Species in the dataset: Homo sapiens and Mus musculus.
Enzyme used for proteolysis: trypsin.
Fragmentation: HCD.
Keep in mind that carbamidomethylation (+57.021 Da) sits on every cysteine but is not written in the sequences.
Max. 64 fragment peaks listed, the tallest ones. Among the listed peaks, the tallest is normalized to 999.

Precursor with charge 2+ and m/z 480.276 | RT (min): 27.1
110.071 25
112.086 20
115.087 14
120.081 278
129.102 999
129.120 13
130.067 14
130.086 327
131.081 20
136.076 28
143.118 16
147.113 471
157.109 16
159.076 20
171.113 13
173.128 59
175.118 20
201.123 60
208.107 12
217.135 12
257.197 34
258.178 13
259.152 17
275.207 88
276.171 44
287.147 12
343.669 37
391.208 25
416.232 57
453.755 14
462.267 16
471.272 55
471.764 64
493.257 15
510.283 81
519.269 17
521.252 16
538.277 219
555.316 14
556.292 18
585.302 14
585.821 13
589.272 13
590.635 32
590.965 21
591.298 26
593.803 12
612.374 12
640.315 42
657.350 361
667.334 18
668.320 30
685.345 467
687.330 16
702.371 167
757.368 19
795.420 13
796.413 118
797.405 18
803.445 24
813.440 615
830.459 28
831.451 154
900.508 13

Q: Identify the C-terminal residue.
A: K (lysine).

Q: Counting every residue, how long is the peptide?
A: 7 residues long.

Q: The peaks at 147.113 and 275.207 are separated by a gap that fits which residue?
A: The peaks are 128.094 apart, matching lysine (K) with residue mass 128.095.

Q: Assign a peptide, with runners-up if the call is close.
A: RFSFFKK
Confidence: 0.95

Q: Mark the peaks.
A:
immonium R-NH3: 112.086
immonium F: 120.081
y1-H2O: 129.102
y1-NH3: 130.086
y1: 147.113
y2-H2O: 257.197
y2-NH3: 258.178
y2: 275.207
int FK: 276.171
b2-NH3: 287.147
b3: 391.208
precursor-H2O^2: 471.272
precursor-NH3^2: 471.764
a4: 510.283
b4-NH3: 521.252
b4: 538.277
a5: 657.350
b5-H2O: 667.334
b5-NH3: 668.320
b5: 685.345
b6-NH3: 796.413
y6: 803.445
b6: 813.440